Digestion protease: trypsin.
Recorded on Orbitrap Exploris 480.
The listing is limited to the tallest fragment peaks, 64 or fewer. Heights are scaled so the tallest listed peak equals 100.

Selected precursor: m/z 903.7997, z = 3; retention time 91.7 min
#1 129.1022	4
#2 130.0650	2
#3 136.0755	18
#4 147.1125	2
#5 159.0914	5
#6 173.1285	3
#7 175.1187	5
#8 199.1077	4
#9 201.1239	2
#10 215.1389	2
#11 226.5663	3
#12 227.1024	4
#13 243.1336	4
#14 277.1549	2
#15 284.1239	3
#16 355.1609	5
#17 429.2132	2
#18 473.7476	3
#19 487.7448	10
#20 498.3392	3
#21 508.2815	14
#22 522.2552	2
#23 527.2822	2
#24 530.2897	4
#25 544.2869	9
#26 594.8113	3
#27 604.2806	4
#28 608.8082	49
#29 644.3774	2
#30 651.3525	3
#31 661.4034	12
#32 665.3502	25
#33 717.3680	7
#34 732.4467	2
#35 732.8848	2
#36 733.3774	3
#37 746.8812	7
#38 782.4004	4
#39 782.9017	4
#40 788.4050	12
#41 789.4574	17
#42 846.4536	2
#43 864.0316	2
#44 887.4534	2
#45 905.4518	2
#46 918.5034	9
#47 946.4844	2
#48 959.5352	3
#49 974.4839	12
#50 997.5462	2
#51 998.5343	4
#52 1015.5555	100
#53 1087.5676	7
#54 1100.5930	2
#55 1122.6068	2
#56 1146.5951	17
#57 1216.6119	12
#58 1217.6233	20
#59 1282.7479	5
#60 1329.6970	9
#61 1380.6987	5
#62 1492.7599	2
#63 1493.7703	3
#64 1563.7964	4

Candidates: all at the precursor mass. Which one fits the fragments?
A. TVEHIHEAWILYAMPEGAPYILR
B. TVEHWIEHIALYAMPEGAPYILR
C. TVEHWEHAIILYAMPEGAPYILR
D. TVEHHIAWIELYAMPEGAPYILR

D. Series b and y, matched ions: 21 for A, 21 for B, 20 for C and 27 for D.

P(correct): 0.99
Fragment annotation:
m/z 175.1187: y1
m/z 661.4034: y5
m/z 732.4467: y6
m/z 789.4574: y7
m/z 918.5034: y8
m/z 1015.5555: y9
m/z 508.2815: y9(2+)
m/z 1146.5951: y10
m/z 1217.6233: y11
m/z 1380.6987: y12
m/z 1493.7703: y13
m/z 201.1239: b2
m/z 604.2806: b5
m/z 717.3680: b6
m/z 788.4050: b7
m/z 974.4839: b8
m/z 487.7448: b8(2+)
m/z 1087.5676: b9
m/z 544.2869: b9(2+)
m/z 1216.6119: b10
m/z 608.8082: b10(2+)
m/z 1329.6970: b11
m/z 665.3502: b11(2+)
m/z 1492.7599: b12
m/z 746.8812: b12(2+)
m/z 1563.7964: b13
m/z 782.4004: b13(2+)
m/z 644.3774: y5-NH3
m/z 997.5462: y9-H2O
m/z 998.5343: y9-NH3
m/z 173.1285: a2
m/z 946.4844: a8
m/z 199.1077: int. PE-CO
m/z 215.1389: int. IE-CO
m/z 227.1024: int. PE
m/z 243.1336: int. IE
m/z 277.1549: int. LY
m/z 284.1239: int. PEG
m/z 355.1609: int. PEGA
m/z 429.2132: int. WIE
m/z 136.0755: imm Y
m/z 159.0914: imm W
m/z 782.9017: b13(2+) isotope